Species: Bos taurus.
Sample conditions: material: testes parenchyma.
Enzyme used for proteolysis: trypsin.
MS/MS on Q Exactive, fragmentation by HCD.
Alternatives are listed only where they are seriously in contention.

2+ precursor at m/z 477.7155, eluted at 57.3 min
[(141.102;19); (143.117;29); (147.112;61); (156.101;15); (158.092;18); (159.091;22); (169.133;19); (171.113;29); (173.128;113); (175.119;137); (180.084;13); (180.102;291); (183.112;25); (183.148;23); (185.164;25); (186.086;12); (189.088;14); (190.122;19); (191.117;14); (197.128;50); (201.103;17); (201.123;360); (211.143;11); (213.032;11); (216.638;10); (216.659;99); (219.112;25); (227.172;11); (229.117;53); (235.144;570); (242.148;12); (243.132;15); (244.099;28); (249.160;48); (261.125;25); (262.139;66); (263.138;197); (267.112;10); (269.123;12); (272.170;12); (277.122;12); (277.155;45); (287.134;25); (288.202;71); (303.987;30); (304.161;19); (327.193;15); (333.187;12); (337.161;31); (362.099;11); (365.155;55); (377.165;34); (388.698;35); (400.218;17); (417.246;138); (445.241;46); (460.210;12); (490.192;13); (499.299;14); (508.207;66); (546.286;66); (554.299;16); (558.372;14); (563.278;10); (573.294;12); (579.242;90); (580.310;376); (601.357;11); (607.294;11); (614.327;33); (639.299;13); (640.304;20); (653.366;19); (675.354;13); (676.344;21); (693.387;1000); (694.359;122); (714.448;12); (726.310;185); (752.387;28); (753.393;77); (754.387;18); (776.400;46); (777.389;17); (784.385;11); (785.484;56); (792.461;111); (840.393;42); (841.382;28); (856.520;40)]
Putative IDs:
1. DIFAMDDK [99%]
Modified residues: none | Theoretical neutral mass: 953.4164 Da | Bond coverage: 6 of 7 | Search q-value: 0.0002
Marked peaks: y1 147.11, y2 262.14, y3 377.17, y4 508.21, y5 579.24, y6 726.31, b2 229.12, y4-H2O 490.19, a2 201.12
Likely also present: VAALQNLVK (2+, m/z 478.30): b2 171.11, b3 242.15, y6 714.45, y7 785.48, y8 856.52